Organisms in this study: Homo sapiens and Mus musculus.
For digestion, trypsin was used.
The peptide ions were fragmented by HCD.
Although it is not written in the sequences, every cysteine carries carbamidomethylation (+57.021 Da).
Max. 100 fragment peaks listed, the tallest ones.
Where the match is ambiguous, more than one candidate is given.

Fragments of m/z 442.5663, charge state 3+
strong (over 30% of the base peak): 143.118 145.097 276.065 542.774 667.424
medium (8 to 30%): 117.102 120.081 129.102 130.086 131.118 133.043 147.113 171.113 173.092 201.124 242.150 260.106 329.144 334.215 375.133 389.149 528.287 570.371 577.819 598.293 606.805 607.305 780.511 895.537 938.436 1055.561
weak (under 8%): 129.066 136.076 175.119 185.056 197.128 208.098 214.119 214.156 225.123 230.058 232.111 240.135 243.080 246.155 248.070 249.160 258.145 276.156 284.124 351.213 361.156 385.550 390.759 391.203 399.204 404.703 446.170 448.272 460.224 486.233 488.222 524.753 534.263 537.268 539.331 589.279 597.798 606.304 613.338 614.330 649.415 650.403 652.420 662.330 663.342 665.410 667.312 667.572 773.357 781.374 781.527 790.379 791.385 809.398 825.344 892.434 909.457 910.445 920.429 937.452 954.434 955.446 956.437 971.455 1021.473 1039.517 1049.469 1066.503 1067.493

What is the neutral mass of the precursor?
With 1.00728 as the proton mass, (m/z − 1.00728) × 3 = 1324.677 Da.

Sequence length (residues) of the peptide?
10 residues.

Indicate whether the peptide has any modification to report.
The answer is no.

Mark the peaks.
147.113 y(1) +K, 276.156 y(2) +E, 537.268 y(4) +NF, 404.703 y(6)++ +RD, 971.455 y(7) +Y, 486.233 y(7)++, 542.774 y(8)++ +I, 606.805 y(9)++ +Q, 242.150 b(2) +LQ, 129.102 y(1)-H2O, 130.086 y(1)-NH3, 258.145 y(2)-H2O, 790.379 y(6)-H2O, 954.434 y(7)-NH3, 534.263 y(8)-NH3++, 597.798 y(9)-H2O++, 598.293 y(9)-NH3++, 225.123 b(2)-NH3, 214.156 a(2), 120.081 F immonium, 136.076 Y immonium, 607.305 y(9)++ M+1, 955.446 y(7)-NH3 M+1

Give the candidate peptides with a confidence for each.
LQIYRDNFEK
Assignment confidence: 0.99
Likely interfering peptide: VAVCDIPPRGLK, 3+, precursor 442.25. Ions: 171.113 b(2), 570.371 y(5), 667.424 y(6), 780.511 y(7), 895.537 y(8)